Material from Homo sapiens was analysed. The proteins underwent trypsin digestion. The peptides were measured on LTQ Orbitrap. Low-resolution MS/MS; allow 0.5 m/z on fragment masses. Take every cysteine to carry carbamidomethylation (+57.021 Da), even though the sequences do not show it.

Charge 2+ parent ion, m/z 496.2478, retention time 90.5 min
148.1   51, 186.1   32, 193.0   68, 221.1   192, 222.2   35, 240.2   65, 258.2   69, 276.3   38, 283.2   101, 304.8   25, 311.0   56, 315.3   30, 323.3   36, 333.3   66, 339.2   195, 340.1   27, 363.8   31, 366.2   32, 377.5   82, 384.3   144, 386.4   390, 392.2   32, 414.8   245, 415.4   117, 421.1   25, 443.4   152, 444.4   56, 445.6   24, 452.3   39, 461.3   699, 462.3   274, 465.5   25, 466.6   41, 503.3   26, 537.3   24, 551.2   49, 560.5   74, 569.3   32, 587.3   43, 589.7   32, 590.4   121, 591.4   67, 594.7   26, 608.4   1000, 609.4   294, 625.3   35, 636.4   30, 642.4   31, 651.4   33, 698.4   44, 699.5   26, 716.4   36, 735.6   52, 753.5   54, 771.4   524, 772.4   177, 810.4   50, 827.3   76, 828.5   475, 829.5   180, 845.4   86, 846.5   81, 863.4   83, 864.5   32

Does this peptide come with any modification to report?
No, none to report.

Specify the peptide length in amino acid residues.
The peptide has 8 residues.

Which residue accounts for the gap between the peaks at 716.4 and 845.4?
Gap: 129.0 | Match: glutamate (E) | Residue mass: 129.0

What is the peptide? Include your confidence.
YGYFGKEK
Match confidence: near certain, 99%

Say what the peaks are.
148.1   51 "n/a", 186.1   32 "n/a", 193.0   68 "n/a", 221.1   192 "b2", 222.2   35 "n/a", 240.2   65 "n/a", 258.2   69 "y2-H2O", 276.3   38 "y2", 283.2   101 "n/a", 304.8   25 "n/a", 311.0   56 "n/a", 315.3   30 "n/a", 323.3   36 "n/a", 333.3   66 "n/a", 339.2   195 "n/a", 340.1   27 "n/a", 363.8   31 "n/a", 366.2   32 "b3-H2O", 377.5   82 "n/a", 384.3   144 "b3", 386.4   390 "y6^2", 392.2   32 "n/a", 414.8   245 "n/a", 415.4   117 "n/a", 421.1   25 "n/a", 443.4   152 "y4-H2O", 444.4   56 "y4-H2O M+1", 445.6   24 "n/a", 452.3   39 "n/a", 461.3   699 "y4", 462.3   274 "y4 M+1", 465.5   25 "n/a", 466.6   41 "n/a", 503.3   26 "a4", 537.3   24 "n/a", 551.2   49 "n/a", 560.5   74 "n/a", 569.3   32 "n/a", 587.3   43 "n/a", 589.7   32 "n/a", 590.4   121 "y5-H2O", 591.4   67 "n/a", 594.7   26 "n/a", 608.4   1000 "y5", 609.4   294 "y5 M+1", 625.3   35 "n/a", 636.4   30 "n/a", 642.4   31 "n/a", 651.4   33 "n/a", 698.4   44 "b6-H2O", 699.5   26 "b6-H2O M+1", 716.4   36 "b6", 735.6   52 "n/a", 753.5   54 "y6-H2O", 771.4   524 "y6", 772.4   177 "y6 M+1", 810.4   50 "y7-H2O", 827.3   76 "b7-H2O", 828.5   475 "y7", 829.5   180 "y7 M+1", 845.4   86 "b7", 846.5   81 "n/a", 863.4   83 "n/a", 864.5   32 "n/a"